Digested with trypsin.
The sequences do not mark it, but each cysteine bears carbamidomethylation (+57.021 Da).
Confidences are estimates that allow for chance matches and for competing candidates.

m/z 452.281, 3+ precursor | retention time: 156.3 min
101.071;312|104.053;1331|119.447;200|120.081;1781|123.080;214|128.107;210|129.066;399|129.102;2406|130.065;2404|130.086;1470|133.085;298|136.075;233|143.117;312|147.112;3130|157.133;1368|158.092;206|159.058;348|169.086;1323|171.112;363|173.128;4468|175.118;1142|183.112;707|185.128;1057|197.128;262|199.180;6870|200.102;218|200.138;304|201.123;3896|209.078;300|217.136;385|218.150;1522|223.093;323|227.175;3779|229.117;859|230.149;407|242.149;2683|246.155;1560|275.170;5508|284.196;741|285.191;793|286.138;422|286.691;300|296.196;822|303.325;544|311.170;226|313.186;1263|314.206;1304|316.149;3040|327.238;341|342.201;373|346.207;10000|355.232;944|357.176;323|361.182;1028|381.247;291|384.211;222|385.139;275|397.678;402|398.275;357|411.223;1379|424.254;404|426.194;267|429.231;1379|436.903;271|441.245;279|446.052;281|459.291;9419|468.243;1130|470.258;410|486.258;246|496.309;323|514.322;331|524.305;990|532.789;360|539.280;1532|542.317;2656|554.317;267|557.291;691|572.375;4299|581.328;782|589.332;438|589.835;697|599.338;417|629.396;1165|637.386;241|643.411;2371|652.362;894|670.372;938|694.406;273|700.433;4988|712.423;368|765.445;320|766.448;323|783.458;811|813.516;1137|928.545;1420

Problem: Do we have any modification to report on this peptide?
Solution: Negative.

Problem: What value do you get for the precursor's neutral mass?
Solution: Evaluating 3 × (m/z − 1.00728) gives 1353.821 Da.

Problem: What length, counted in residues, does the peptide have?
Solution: 14 residues long.

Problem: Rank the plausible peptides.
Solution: LLSLDLAGLLAGAK (99%)

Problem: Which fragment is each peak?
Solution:
147.112  y1
218.150  y2
275.170  y3
346.207  y4
459.291  y5
230.149  y5 2+
572.375  y6
286.691  y6 2+
629.396  y7
700.433  y8
813.516  y9
928.545  y10
227.175  b2
314.206  b3
542.317  b5
783.458  b8
129.102  y1-H2O
130.086  y1-NH3
200.138  y2-H2O
201.123  y2-NH3
296.196  b3-H2O
524.305  b5-H2O
637.386  b6-H2O
765.445  b8-H2O
199.180  a2
514.322  a5
101.071  int. AG-CO
129.066  int. AG
143.117  int. GL-CO
157.133  int. LA-CO
171.112  int. GL
185.128  int. LA
200.102  int. AGA
229.117  int. LD
242.149  int. LAG
284.196  int. GLL
313.186  int. LAGA
316.149  int. SLD
342.201  int. LDL
355.232  int. LAGL
357.176  int. DLAG
429.231  int. LSLD

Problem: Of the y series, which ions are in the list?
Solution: y1, y2, y3, y4, y5, y6, y7, y8, y9 and y10.

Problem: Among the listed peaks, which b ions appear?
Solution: b2, b3, b5 and b8.

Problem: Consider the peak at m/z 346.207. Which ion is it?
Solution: Peak at m/z 346.207, assigned y4: the last 4 residues (AGAK), charge 1+.